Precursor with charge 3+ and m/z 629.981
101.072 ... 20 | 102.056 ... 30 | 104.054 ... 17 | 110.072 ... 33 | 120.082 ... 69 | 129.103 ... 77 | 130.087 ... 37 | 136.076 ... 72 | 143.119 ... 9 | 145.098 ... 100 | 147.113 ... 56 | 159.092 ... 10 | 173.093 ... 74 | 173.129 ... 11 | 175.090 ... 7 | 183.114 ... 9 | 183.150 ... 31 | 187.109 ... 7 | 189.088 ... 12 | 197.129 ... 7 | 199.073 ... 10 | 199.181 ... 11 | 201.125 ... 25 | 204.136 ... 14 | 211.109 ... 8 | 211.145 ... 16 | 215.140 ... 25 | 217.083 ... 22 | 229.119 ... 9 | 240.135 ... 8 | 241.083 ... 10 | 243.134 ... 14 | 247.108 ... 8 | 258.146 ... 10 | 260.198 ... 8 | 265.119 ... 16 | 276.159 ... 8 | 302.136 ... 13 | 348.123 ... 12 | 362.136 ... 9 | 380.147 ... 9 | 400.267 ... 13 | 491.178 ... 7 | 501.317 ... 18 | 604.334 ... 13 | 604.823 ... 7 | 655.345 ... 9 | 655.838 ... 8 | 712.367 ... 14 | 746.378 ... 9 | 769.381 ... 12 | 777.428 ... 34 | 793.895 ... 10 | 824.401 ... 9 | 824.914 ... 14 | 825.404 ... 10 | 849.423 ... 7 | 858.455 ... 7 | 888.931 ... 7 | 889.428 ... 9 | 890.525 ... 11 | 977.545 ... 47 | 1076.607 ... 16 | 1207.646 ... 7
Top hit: TAEYSEMVSLFETPRK
Estimated probability: 99%
Elemental formula: C83H130N20O28S
Monoisotopic mass: 1886.9084 Da
Backbone bonds with an ion: 11 of 15
Source protein: Intermembrane lipid transfer protein VPS13D (VPS13D, Q5THJ4)
Protein's organism: Homo sapiens
Neutral mass: 1886.921 Da
Order not fixed by the main ion series: T1-A2, S5-E6, F11-E12, P14-R15
Peak annotations:
immonium E: 102.056
immonium M: 104.054
immonium F: 120.082
y(1)-H2O: 129.103
y(1)-NH3: 130.087
immonium Y: 136.076
a(2): 145.098
y(1): 147.113
b(2): 173.093
SL-CO internal: 173.129
SL-H2O internal: 183.114
VS internal: 187.109
SE-CO internal: 189.088
SE-H2O internal: 199.073
SL internal: 201.125
SE internal: 217.083
b(3): 302.136
SEM internal: 348.123
EYS-H2O internal: 362.136
EYS internal: 380.147
y(3): 400.267
y(4): 501.317
y(10)²⁺: 604.334
y(12)²⁺: 712.367
y(6): 777.428
y(13)²⁺: 793.895
y(14)-H2O²⁺: 849.423
y(7): 890.525
y(8): 977.545
y(9): 1076.607
y(10): 1207.646

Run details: Sample origin: Homo sapiens. Sample conditions: method: Q Exactive, LC-MS/MS. Proteins were subjected to digestion with trypsin. Note that fragmentation was by HCD.